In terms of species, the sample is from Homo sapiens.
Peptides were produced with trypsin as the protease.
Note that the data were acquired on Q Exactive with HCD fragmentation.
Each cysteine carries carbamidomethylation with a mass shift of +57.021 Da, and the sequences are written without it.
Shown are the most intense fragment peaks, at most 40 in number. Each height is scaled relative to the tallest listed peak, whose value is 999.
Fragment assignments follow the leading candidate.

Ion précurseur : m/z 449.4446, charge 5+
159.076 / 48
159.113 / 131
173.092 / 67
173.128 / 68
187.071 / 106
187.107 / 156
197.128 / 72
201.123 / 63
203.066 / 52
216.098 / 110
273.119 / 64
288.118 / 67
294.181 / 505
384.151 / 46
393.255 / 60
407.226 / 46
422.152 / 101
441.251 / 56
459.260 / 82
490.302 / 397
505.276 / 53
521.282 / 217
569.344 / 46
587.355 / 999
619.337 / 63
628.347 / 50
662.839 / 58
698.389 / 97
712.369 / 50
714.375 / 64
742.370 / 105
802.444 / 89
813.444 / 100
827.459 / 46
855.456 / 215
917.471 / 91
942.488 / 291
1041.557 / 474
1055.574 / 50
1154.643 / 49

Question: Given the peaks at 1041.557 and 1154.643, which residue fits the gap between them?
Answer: The gap amounts to 113.086; the matching residue is leucine or isoleucine (L/I) at residue mass 113.084.

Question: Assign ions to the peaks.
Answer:
- internal AD-CO, 159.076
- a(2), 159.113
- internal TA, 173.092
- internal SL-CO, 173.128
- internal AD, 187.071
- b(2), 187.107
- y(3)^2, 197.128
- internal SL, 201.123
- internal DS, 203.066
- internal SQ, 216.098
- internal TAD, 288.118
- y(2), 294.181
- b(7)^2, 407.226
- internal PPVF, 441.251
- y(4), 490.302
- b(9)^2, 521.282
- y(5), 587.355
- b(11)-H2O^2, 619.337
- b(11)^2, 628.347
- y(6)-NH3, 698.389
- b(13)-H2O^2, 712.369
- y(7), 802.444
- b(7), 813.444
- y(8), 917.471
- b(9), 1041.557
- b(10), 1154.643

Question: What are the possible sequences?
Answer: VSLERLDLDLTADSQPPVFK - 99%

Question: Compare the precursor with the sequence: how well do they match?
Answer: The deviation from the calculated m/z of 449.4442 is +0.9 ppm.

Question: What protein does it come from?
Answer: Transcription intermediary factor 1-beta (TRIM28, Q13263), residues 488 to 507.

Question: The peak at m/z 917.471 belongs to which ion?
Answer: The ion observed at m/z 917.471 is y(8). It represents the last 8 residues (DSQPPVFK), charge 1+.